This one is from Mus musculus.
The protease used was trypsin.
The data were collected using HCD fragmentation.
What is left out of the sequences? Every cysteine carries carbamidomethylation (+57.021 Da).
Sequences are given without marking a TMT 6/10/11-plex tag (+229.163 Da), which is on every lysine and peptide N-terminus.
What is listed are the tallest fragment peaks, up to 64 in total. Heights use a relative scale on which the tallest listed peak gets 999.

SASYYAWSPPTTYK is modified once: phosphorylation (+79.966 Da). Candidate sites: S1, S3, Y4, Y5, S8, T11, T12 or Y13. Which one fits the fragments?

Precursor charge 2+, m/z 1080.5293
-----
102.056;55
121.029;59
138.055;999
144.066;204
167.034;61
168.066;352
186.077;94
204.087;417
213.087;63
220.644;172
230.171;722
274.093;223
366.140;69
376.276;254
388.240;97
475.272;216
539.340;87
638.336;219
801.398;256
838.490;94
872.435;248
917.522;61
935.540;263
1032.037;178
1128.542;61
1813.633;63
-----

Localized to S8: SASYYAWS[Phospho]PPTTYK. On the basis of b5 at 801.398 and b6 at 872.435, the site that fits is S8, not Y5. A modification at S8 accounts for y5 at 838.490 and y6 at 935.540, whereas one at T11 does not. ion(s): b4 at 638.336, b5 at 801.398 and b6 at 872.435 | fits: S8 | does not fit: Y4.

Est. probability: 99%
Assignments: 376.276: y1, 539.340: y2, 838.490: y5, 935.540: y6, 388.240: b2, 475.272: b3, 638.336: b4, 801.398: b5, 872.435: b6, 917.522: y6-H2O, 230.171: cleaved tag